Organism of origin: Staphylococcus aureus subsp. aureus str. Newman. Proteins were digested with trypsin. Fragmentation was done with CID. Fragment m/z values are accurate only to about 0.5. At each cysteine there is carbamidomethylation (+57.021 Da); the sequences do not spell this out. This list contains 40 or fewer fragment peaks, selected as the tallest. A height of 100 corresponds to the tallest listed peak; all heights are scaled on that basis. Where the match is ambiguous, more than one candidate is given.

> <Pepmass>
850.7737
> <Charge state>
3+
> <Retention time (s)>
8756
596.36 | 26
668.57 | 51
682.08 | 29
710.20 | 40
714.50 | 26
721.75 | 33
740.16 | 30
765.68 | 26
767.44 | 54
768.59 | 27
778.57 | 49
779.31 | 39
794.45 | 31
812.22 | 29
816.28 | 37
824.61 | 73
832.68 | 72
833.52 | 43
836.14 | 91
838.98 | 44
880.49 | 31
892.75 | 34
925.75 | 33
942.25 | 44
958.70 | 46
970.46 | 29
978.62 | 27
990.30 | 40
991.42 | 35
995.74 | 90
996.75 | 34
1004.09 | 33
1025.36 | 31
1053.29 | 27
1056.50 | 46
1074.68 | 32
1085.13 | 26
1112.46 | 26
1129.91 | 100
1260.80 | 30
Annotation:
668.57 y6
767.44 y7
768.59 y7 isotope
778.57 b12^2+
836.14 b13^2+
880.49 y8
892.75 b14^2+
942.25 b15^2+
958.70 y16^2+
978.62 y9-NH3
995.74 y9
996.75 y9 isotope
1056.50 b17^2+
1129.91 y19^2+
Proposed peptide: YETQLDEWK(+8.01)QLLDIVNNLDGK(+8.01) (prob. 90%)
Modified residues: a heavy SILAC label on K9 and a heavy SILAC label on K21
Molecular formula: C101[13C]12H176N24[15N]4O38
Calculated mass: 2549.2984 Da
Cleavages seen: 7 of 20
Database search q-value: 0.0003
Organism: Staphylococcus aureus
Stretches of unproven order: Y1-E2, T3-L5, D6-L12, L18-K21